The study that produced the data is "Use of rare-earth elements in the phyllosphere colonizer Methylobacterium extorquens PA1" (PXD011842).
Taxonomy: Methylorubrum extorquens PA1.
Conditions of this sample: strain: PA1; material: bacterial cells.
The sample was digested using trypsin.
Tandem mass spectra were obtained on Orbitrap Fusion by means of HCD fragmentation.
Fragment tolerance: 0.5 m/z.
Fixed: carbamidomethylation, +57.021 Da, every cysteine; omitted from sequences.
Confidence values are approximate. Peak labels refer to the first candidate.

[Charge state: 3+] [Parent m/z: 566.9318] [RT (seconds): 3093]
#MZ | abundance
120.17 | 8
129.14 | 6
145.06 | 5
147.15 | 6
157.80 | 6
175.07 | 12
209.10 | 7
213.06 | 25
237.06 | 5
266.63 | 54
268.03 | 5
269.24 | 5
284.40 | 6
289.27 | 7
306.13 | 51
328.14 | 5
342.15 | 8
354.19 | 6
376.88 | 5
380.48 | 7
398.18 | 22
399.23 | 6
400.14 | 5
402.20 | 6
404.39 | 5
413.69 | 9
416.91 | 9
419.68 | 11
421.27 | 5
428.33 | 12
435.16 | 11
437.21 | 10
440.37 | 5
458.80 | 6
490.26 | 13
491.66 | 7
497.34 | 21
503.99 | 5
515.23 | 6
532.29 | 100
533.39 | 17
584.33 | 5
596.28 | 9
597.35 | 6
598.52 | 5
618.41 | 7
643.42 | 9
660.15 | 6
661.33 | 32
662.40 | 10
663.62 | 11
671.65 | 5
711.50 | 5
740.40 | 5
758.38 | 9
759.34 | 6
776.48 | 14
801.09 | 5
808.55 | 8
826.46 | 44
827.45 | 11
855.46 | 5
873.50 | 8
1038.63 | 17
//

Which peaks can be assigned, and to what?
120.17 = imm F, 175.07 = y1, 266.63 = y4^2, 306.13 = y2, 398.18 = b3, 399.23 = b3 13C, 413.69 = b7^2, 428.33 = y7-H2O^2, 435.16 = y3, 437.21 = y7^2, 497.34 = b4, 515.23 = y4-NH3, 532.29 = y4, 533.39 = y4 13C, 584.33 = b10^2, 596.28 = b5, 661.33 = y5, 662.40 = y5 13C, 711.50 = b6, 758.38 = y6-H2O, 776.48 = y6, 826.46 = b7, 827.45 = b7 13C, 873.50 = y7, 1038.63 = b9

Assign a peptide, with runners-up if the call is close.
LFHVVDDPDEPEMR
Confidence: secure, 99%
Alternatives: none close

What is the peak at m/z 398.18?
Ion b3 is the peak at m/z 398.18: the first 3 residues (LFH), charge 1+.

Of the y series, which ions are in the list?
y1, y2, y3, y4, y5, y6 and y7.